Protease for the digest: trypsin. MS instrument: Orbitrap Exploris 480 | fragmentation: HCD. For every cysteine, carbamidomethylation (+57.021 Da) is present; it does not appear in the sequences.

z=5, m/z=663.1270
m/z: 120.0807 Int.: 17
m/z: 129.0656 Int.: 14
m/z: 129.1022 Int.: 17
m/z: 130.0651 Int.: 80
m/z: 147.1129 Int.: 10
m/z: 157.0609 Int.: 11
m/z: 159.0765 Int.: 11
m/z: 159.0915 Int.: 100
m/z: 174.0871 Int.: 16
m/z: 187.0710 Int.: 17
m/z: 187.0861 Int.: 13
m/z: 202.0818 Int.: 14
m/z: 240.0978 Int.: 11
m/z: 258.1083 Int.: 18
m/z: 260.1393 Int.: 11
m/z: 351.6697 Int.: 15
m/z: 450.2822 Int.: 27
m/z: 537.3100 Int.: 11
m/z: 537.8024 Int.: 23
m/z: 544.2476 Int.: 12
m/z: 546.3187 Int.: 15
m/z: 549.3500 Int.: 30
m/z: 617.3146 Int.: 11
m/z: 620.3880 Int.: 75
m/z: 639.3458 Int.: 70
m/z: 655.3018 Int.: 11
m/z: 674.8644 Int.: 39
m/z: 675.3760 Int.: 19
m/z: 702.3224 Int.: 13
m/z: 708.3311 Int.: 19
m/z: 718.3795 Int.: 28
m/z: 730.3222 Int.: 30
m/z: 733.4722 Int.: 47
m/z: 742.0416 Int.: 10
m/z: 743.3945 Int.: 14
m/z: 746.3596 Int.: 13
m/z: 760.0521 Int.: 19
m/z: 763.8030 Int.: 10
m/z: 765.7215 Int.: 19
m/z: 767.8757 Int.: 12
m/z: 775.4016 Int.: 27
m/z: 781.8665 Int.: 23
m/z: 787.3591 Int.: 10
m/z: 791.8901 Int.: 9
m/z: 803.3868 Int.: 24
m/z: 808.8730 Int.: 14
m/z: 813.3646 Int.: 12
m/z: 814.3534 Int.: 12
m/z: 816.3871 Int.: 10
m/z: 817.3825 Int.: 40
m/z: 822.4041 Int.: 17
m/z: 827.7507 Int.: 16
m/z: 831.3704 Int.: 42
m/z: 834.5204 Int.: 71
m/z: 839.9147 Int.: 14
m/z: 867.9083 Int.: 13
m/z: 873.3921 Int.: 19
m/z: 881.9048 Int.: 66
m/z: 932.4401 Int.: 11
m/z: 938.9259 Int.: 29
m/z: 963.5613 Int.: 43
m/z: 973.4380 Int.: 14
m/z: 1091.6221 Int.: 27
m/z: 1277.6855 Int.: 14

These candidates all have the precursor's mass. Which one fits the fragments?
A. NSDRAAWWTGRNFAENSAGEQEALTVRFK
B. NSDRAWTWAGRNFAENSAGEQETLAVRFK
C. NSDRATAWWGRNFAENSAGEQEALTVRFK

Candidate B. The b and y ions that match come to 22 for A, 27 for B and 22 for C.

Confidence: almost certain
Fragment matches: 147.1129 [y1]; 450.2822 [y3]; 549.3500 [y4]; 620.3880 [y5]; 733.4722 [y6]; 834.5204 [y7]; 963.5613 [y8]; 1091.6221 [y9]; 546.3187 [y9^2]; 1277.6855 [y11]; 639.3458 [y11^2]; 674.8644 [y12^2]; 718.3795 [y13^2]; 775.4016 [y14^2]; 742.0416 [y20^3]; 765.7215 [y21^3]; 827.7507 [y22^3]; 202.0818 [b2]; 544.2476 [b5]; 730.3222 [b6]; 831.3704 [b7]; 708.3311 [b12^2]; 781.8665 [b13^2]; 817.3825 [b14^2]; 881.9048 [b15^2]; 938.9259 [b16^2]; 655.3018 [b17^3]; 129.1022 [y1-H2O]; 537.3100 [y9-H2O^2]; 537.8024 [y9-NH3^2]; 813.3646 [b7-H2O]; 814.3534 [b7-NH3]; 808.8730 [b14-NH3^2]; 873.3921 [b15-NH3^2]; 973.4380 [b17-H2O^2]; 174.0871 [a2]; 129.0656 [internal-AG]; 159.0765 [internal-SA]; 187.0710 [internal-GE]; 240.0978 [internal-EQ-H2O]; 258.1083 [internal-EQ]; 120.0807 [imm. F]; 159.0915 [imm. W]